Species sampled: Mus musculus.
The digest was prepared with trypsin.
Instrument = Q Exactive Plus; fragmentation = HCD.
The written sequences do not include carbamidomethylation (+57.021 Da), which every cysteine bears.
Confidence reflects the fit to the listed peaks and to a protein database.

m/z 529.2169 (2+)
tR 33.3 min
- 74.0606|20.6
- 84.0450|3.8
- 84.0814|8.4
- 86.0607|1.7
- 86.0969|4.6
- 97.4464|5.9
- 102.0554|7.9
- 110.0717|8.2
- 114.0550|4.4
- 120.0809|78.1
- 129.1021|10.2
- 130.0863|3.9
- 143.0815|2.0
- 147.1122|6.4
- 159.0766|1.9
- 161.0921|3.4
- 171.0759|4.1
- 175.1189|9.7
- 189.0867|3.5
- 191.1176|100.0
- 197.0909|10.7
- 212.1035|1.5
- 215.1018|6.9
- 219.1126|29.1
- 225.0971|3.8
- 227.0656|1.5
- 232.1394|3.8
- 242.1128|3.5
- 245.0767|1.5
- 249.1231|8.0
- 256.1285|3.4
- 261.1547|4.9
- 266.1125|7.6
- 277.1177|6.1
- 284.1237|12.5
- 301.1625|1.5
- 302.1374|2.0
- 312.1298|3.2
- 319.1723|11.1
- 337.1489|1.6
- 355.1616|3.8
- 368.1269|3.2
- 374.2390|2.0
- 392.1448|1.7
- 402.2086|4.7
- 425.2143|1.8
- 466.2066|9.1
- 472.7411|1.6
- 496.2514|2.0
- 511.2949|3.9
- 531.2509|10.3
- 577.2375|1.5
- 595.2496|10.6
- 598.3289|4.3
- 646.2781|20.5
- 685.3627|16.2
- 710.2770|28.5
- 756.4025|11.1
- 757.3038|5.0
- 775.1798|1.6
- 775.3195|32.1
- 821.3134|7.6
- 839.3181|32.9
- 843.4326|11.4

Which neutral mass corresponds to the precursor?
In daltons, 1056.419, from (m/z − 1.00728) × 2.

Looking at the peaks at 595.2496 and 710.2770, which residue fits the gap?
A residue mass of 115.0269, that of aspartate (D), matches the observed gap of 115.0274.

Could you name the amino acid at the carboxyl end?
Arginine (R)

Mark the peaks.
175.1189 = y1, 232.1394 = y2, 319.1723 = y3, 466.2066 = y4, 595.2496 = y5, 710.2770 = y6, 839.3181 = y7, 219.1126 = b2, 301.1625 = y3-H2O, 402.2086 = y4-CH4SO, 225.0971 = y4-NH3^2, 531.2509 = y5-CH4SO, 577.2375 = y5-H2O, 646.2781 = y6-CH4SO, 775.3195 = y7-CH4SO, 821.3134 = y7-H2O, 191.1176 = a2, 227.0656 = ED-H2O internal, 245.0767 = ED internal, 249.1231 = FE-CO internal, 277.1177 = FE internal, 392.1448 = FED internal, 84.0450 = immonium E-H2O, 102.0554 = immonium E, 120.0809 = immonium F

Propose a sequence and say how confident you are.
AFEDEM[+15.9949]SGR, probability 0.99

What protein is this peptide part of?
Spectrin beta chain, non-erythrocytic 1 (Sptbn1, Q62261), residues 682 to 690.

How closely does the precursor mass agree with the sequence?
The error is +1.0 ppm, given a calculated m/z of 529.2164.